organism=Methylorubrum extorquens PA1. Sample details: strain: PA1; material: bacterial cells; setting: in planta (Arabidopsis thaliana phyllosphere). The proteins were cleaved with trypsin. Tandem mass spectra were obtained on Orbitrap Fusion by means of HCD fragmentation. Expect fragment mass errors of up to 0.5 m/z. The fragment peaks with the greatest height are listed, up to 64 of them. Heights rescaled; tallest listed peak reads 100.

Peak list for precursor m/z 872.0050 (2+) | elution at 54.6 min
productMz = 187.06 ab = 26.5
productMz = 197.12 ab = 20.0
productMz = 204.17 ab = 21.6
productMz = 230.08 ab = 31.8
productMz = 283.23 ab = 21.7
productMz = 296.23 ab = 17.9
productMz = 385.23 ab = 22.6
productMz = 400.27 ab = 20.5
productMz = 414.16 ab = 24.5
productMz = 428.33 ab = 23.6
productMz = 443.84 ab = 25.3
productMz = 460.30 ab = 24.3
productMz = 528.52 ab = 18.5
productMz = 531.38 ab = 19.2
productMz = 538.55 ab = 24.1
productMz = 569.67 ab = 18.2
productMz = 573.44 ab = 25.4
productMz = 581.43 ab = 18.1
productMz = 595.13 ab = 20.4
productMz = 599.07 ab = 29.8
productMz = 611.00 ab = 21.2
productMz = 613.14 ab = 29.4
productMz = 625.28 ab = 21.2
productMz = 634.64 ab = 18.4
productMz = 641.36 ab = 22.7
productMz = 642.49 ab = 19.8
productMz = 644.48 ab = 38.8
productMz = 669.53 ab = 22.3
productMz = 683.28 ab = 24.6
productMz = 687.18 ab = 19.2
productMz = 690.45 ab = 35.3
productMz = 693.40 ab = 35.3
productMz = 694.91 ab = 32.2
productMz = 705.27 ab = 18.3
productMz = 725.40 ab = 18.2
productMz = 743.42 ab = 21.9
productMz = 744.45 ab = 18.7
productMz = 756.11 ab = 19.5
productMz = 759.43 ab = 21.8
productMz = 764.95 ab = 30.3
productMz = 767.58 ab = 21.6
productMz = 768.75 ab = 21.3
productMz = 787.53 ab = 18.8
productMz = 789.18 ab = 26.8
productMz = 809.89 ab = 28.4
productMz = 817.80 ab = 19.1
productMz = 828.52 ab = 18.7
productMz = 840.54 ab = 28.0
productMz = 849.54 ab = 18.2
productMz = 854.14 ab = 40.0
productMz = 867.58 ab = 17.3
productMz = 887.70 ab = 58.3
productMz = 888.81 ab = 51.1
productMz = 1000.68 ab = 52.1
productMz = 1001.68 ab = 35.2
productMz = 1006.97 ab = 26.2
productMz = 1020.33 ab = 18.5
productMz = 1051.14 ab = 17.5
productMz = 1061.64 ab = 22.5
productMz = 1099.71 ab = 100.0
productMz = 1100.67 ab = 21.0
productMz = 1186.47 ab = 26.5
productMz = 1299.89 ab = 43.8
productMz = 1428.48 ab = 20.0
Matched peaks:
y2: 204.17
y4: 460.30
y5: 573.44
y7: 759.43
y8: 887.70
y9: 1000.68
y10: 1099.71
y12: 1299.89
y14++: 764.95
b5: 531.38
b7: 743.42
y6 or b6: 644.48
y9 13C: 1001.68
y10 13C: 1100.67
Top candidate: LTTQSLVIQDALKQGK
Assignment confidence: firm, 99%
Also possible: none
Formula: C76H135N21O25
Mass error: +0.9 ppm
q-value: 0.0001
Precursor neutral mass: 1741.995 Da
Residues whose order the peaks leave open: L1-T2, T3-Q4, D10-A11, K13-Q14, G15-K16